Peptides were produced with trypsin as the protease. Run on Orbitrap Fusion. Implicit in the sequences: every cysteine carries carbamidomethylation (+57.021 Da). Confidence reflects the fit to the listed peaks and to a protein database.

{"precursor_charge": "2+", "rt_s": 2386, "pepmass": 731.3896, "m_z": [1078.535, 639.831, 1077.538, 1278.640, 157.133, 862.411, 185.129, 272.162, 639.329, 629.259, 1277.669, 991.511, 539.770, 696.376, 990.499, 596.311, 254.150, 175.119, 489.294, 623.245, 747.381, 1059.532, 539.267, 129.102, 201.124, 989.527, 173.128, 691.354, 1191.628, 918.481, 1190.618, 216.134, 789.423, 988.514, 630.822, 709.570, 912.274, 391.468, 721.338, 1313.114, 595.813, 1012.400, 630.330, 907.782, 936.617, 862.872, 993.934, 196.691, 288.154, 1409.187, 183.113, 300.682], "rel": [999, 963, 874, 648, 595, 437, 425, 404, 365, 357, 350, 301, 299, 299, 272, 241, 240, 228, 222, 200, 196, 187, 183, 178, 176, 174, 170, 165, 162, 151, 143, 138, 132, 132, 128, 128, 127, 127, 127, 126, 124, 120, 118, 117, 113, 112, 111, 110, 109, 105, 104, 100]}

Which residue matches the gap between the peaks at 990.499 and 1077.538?
The step is 87.039; serine (S) has residue mass 87.032 and matches it.

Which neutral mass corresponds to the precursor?
1460.765 Da. Working: subtract the proton mass 1.00728 from the m/z, then multiply by 2.

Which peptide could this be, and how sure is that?
* AISISKDEEWKR (almost certain, 99%)

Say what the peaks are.
mz,ion
157.133,a2
173.128,internal IS-CO
175.119,y1
183.113,internal IS-H2O
185.129,b2
201.124,internal IS
216.134,internal SK
254.150,b3-H2O
272.162,b3
288.154,internal SIS
489.294,y3
539.267,y8 2+
595.813,y9 2+
630.330,y10-H2O 2+
630.822,y10-NH3 2+
639.329,y10 2+
747.381,y5
862.411,y6
990.499,y7
991.511,y7 iso1
1059.532,y8-H2O
1077.538,y8
1078.535,y8 iso1
1190.618,y9
1191.628,y9 iso1
1277.669,y10

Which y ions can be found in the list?
y1, y3, y5, y6, y7, y8, y9 and y10.

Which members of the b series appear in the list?
b2 and b3.

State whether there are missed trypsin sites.
Uncut after K6 and K11; total 2.

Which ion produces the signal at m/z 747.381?
The annotation at m/z 747.381 is y5, which stands for the last 5 residues (EEWKR), charge 1+.